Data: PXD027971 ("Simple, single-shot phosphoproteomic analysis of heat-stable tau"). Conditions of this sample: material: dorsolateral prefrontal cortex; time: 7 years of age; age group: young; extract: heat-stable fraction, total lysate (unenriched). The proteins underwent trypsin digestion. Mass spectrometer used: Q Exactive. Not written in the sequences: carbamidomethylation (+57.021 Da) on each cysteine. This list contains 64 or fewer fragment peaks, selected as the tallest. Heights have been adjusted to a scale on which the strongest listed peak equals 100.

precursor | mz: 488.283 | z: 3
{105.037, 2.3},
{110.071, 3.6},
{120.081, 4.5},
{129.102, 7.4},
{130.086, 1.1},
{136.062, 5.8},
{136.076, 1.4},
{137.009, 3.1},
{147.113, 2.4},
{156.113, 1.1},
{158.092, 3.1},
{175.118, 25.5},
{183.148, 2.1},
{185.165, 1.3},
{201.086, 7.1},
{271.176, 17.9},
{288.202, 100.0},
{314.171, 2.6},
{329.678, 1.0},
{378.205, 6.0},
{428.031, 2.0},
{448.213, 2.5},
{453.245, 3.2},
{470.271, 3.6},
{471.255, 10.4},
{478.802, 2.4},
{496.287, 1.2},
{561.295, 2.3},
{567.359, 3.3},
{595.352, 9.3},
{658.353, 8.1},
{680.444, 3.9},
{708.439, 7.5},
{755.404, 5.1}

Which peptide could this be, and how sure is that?
ERPLVIPPIASDR 99%

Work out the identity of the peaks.
158.092,y1-NH3+
175.118,y1+
329.678,y6++
378.205,y7++
448.213,y4+
496.287,b4+
561.295,y5+
567.359,a5+
595.352,b5+
658.353,y6+
680.444,a6+
708.439,b6+
755.404,y7+

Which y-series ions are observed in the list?
y1, y4, y5, y6 and y7.

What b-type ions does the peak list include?
b4, b5 and b6.

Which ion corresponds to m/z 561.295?
What appears at m/z 561.295 is y5+, namely the last 5 residues (IASDR), charge 1+.

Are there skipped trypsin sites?
No missed sites.